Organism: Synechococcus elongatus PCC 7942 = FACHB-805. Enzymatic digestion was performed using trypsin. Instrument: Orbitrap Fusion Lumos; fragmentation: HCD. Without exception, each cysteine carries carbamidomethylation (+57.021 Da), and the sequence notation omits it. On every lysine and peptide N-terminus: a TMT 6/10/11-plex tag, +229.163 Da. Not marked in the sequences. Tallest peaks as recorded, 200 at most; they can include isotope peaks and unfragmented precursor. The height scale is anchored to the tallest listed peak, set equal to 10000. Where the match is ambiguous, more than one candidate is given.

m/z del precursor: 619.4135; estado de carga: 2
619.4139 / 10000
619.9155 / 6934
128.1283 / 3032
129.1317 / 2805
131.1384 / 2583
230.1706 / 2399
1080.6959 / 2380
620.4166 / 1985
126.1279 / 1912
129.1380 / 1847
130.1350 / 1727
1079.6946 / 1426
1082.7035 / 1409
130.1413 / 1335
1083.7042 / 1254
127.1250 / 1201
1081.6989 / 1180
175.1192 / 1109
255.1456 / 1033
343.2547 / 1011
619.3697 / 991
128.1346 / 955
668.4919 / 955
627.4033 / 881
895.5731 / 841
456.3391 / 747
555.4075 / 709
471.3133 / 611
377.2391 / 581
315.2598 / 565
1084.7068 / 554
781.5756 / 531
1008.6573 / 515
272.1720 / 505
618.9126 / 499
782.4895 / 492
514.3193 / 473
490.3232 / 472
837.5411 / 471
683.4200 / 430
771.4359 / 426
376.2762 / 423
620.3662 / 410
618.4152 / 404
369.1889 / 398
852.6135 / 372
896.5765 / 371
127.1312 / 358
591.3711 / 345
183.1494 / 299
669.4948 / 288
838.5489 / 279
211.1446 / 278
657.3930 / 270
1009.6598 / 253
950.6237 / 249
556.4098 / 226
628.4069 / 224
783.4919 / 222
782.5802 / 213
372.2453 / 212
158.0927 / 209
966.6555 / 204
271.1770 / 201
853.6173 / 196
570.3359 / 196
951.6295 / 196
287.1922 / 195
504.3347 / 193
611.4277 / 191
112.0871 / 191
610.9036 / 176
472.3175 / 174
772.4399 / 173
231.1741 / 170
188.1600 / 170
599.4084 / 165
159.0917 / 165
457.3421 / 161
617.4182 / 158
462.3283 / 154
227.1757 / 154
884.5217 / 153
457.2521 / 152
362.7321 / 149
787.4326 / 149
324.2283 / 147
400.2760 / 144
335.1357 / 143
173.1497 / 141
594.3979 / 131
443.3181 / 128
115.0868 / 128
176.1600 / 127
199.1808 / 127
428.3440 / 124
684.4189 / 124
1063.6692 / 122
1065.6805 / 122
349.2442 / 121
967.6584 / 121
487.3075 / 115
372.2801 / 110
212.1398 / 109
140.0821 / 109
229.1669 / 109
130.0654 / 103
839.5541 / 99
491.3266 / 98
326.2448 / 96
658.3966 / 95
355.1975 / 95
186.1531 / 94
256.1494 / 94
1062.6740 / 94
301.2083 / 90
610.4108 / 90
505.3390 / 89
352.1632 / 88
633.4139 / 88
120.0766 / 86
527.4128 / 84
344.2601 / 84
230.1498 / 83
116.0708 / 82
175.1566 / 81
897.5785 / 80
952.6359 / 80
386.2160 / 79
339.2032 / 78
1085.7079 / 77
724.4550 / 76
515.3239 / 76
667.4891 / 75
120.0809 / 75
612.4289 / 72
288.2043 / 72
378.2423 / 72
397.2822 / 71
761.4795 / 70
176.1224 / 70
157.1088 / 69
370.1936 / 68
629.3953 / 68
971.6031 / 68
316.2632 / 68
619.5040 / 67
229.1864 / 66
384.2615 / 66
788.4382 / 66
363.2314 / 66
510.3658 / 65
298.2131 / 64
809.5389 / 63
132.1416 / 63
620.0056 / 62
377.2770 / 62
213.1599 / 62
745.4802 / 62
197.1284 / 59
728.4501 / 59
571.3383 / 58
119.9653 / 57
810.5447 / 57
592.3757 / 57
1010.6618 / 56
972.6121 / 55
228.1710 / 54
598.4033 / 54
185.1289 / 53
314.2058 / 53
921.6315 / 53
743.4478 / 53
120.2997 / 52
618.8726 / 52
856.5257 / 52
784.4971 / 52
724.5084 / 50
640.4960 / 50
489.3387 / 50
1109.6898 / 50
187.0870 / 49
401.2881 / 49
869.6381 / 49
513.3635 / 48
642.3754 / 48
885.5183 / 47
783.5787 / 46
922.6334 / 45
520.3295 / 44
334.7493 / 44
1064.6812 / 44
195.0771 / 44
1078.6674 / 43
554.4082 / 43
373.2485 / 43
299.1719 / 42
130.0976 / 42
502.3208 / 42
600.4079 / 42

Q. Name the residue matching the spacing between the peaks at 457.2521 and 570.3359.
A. The separation is 113.0838, consistent with leucine or isoleucine (L/I) at residue mass 113.0841.

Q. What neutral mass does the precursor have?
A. That works out to 1236.812 Da: (m/z − 1.00728) × 2.

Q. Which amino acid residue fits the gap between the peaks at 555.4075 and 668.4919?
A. With a residue mass of 113.0841, leucine or isoleucine (L/I) matches the gap of 113.0844.

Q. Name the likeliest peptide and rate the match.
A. LLVLLANPR - 99%

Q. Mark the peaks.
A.
112.0871: Imm-R-NH3
126.1279: reporter ion
127.1250: reporter ion
127.1312: reporter ion
128.1283: reporter ion
128.1346: reporter ion
129.1317: reporter ion
129.1380: reporter ion
130.1350: reporter ion
130.1413: reporter ion
131.1384: reporter ion
132.1416: reporter ion M+1
157.1088: y_1-H2O
158.0927: y_1-NH3
175.1192: y_1
176.1224: y_1 M+1
230.1706: whole tag
231.1741: whole tag M+1
255.1456: y_2-NH3
256.1494: y_2-NH3 M+1
272.1720: y_2
298.2131: internal-LLA
299.1719: internal-LAN
315.2598: a_1
316.2632: a_1 M+1
326.2448: internal-LVL
343.2547: b_1
344.2601: b_1 M+1
369.1889: y_3-NH3
370.1936: y_3-NH3 M+1
386.2160: y_3
397.2822: internal-VLLA
428.3440: a_2
456.3391: b_2
457.2521: y_4
457.3421: b_2 M+1
527.4128: a_3
555.4075: b_3
556.4098: b_3 M+1
570.3359: y_5
571.3383: y_5 M+1
610.4108: p-H2O++
610.9036: p-NH3++
619.4139: p++
619.9155: p++ M+1
620.4166: p++ M+2
640.4960: a_4
668.4919: b_4
669.4948: b_4 M+1
683.4200: y_6
684.4189: y_6 M+1
781.5756: b_5
782.4895: y_7
782.5802: b_5 M+1
783.4919: y_7 M+1
783.5787: b_5 M+2
784.4971: y_7 M+2
852.6135: b_6
853.6173: b_6 M+1
895.5731: y_8
896.5765: y_8 M+1
897.5785: y_8 M+2
966.6555: b_7
967.6584: b_7 M+1

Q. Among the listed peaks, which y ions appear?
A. y1, y2, y3, y4, y5, y6, y7 and y8.

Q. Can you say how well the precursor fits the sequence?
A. m/z (calc) = 619.4133; error = +0.3 ppm.

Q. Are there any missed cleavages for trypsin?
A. Zero.

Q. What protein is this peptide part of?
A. CBS (Synpcc7942_1588, Q31MV1), residues 587 to 595 (other genes whose proteins hold it: 2).